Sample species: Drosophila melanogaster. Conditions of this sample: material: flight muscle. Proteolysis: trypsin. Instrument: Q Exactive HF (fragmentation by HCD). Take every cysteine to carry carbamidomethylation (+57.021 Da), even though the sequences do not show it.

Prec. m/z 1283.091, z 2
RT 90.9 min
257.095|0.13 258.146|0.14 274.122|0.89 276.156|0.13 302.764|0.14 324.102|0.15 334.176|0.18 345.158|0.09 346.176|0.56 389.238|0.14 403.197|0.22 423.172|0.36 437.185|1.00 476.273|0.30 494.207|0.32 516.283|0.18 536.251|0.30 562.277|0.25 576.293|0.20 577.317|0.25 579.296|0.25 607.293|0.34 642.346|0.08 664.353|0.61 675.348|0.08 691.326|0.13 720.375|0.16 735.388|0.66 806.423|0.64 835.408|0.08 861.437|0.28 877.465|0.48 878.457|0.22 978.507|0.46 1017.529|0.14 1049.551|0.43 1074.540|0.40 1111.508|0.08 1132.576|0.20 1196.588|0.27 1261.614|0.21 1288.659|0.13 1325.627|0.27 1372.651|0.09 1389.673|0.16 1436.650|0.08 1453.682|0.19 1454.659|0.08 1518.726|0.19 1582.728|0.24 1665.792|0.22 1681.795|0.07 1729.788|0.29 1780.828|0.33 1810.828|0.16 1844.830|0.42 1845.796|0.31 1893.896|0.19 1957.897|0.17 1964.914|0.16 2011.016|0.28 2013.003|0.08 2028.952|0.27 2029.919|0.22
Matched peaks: 276.156 [y(2)], 389.238 [y(3)], 476.273 [y(4)], 577.317 [y(5)], 664.353 [y(6)], 735.388 [y(7)], 806.423 [y(8)], 877.465 [y(9)], 978.507 [y(10)], 1049.551 [y(11)], 1196.588 [y(12)], 1325.627 [y(13)], 1453.682 [y(14)], 1582.728 [y(15)], 1729.788 [y(16)], 1844.830 [y(17)], 1957.897 [y(18)], 2028.952 [y(19)], 274.122 [b(2)], 437.185 [b(3)], 536.251 [b(4)], 607.293 [b(5)], 720.375 [b(6)], 835.408 [b(7)], 1111.508 [b(9)], 258.146 [y(2)-H2O], 1132.576 [y(12)-CH4SO], 1436.650 [y(14)-NH3], 1518.726 [y(15)-CH4SO], 1665.792 [y(16)-CH4SO], 1780.828 [y(17)-CH4SO], 1893.896 [y(18)-CH4SO], 579.296 [a(5)], 324.102 [CY internal], 334.176 [YVA internal], 423.172 [CYV internal], 494.207 [CYVA internal]
Suggested sequence: LCYVALDFEQEM(ox)ATAAASTSLEK picked at isotope +1 0.90
Calculated mass: 2563.1822 Da; Precursor neutral mass: 2564.167 Da (M+1 peak)